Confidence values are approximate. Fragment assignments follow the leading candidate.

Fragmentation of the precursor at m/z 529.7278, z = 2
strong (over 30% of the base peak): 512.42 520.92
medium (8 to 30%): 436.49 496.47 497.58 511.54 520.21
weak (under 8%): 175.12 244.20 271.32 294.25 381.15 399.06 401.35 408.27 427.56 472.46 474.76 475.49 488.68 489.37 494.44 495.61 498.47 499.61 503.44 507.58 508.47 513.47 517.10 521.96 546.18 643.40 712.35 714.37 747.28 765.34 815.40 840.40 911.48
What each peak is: y2 = 294.25 | y4 = 496.47 | y5 = 643.40 | y6 = 714.37 | y7 = 815.40 | y7++ = 408.27 | b2 = 244.20 | b7 = 765.34 | b5-NH3 = 546.18 | b7-H2O = 747.28 | parent-H2O++ = 520.92
Rank 1: QDTAM[+15.9949]SDFK
ID confidence: near certain
Formula: C43H67N11O18S; Calculated monoisotopic mass: 1057.4386 Da; Error: +2.3 ppm; Share of listed intensity explained: 47%; Residues the ladder does not order: Q1-D2, S6-D7, F8-K9

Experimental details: The specimen is from Magallana gigas. Experimental condition: material: gill mitochondria. The protein sample was treated with trypsin for digestion. The spectra were recorded with CID fragmentation. Fragments were measured at unit resolution, so match them within 0.5 m/z.